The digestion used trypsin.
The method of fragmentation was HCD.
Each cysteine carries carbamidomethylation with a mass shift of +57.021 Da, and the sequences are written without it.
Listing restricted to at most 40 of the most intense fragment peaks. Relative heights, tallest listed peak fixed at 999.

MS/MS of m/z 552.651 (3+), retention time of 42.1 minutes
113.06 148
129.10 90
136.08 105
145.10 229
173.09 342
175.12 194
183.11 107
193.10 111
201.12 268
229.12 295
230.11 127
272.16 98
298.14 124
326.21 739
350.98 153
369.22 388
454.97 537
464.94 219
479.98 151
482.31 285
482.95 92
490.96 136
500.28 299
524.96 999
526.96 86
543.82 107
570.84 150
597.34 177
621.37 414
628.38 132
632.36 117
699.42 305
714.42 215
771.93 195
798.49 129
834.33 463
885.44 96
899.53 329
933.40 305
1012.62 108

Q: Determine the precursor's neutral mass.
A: Neutral mass: 1654.931 Da; formula: (m/z − 1.00728) × 3.

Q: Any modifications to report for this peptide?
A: No, none to report.

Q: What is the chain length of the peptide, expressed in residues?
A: Length: 16 residues.

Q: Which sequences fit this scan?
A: IDSVTGAITVAKPLDR
Probability: 0.99
Next best: nothing close

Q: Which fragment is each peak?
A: 175.12 y1; 500.28 y4; 628.38 y5; 699.42 y6; 798.49 y7; 899.53 y8; 1012.62 y9; 570.84 y11++; 621.37 y12++; 714.42 y14++; 771.93 y15++; 229.12 b2; 298.14 b3-H2O; 201.12 a2; 230.11 int TGA; 272.16 int TVA

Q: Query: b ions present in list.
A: b2.

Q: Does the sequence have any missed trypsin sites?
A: The peptide contains none.

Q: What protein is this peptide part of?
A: Protocadherin Fat 4 (FAT4, Q6V0I7), residues 2204 to 2219.